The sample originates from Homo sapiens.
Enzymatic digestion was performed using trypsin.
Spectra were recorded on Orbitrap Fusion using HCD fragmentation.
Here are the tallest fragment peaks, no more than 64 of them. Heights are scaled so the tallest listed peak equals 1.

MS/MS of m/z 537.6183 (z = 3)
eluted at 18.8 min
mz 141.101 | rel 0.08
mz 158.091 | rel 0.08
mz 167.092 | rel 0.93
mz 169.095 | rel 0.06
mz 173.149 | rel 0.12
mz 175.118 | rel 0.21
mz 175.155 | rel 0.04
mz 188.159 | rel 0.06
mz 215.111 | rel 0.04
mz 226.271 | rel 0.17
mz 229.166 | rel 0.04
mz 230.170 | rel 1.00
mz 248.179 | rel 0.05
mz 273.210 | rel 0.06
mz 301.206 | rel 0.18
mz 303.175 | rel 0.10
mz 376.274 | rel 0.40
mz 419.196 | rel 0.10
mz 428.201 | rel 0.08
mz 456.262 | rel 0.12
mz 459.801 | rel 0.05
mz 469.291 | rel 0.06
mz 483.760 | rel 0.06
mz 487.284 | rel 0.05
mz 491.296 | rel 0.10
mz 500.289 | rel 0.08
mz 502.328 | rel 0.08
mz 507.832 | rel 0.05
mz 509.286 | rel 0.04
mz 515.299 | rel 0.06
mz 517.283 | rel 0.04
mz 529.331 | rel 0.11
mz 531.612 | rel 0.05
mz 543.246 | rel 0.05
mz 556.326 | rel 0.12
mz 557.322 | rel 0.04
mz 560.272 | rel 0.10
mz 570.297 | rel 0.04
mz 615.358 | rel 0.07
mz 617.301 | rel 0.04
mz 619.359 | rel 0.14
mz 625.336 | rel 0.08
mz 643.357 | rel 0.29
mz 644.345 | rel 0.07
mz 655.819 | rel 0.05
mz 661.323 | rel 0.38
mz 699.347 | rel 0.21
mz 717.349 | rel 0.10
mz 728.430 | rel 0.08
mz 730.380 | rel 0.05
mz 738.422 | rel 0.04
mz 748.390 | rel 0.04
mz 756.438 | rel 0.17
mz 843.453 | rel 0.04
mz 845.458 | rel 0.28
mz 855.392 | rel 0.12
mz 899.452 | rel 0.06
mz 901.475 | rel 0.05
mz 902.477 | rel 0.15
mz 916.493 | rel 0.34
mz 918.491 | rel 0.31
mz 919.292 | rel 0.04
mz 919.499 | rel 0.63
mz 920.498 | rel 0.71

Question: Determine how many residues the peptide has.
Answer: Its length is 13 residues.

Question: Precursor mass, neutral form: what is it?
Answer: 1609.833 Da = 3 × (m/z − 1.00728).

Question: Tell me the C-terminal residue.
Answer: Arginine (R)

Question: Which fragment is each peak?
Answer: y1-NH3 (158.091), y1 (175.118), y2-NH3 (215.111), whole tag (230.170), a1 (273.210), b1 (301.206), y3 (303.175), y7-H2O 2+ (419.196), y7 2+ (428.201), b3 (469.291), b8-H2O 2+ (517.283), prec-H2O 3+ (531.612), y5-NH3 (543.246), b4 (556.326), y5 (560.272), a5 (615.358), b5-H2O (625.336), b5 (643.357), y12 2+ (655.819), y6 (661.323), b6-H2O (738.422), b6 (756.438), y7 (855.392)

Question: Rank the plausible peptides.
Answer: [TMT6plex]-APASSLH[Carbamidomethyl]TQEAGR
Reliability: 90%
Not ruled out: nothing close

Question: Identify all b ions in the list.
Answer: b1, b3, b4, b5 and b6.

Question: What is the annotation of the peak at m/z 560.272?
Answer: m/z 560.272 is identified as y5, representing the last 5 residues (QEAGR), charge 1+.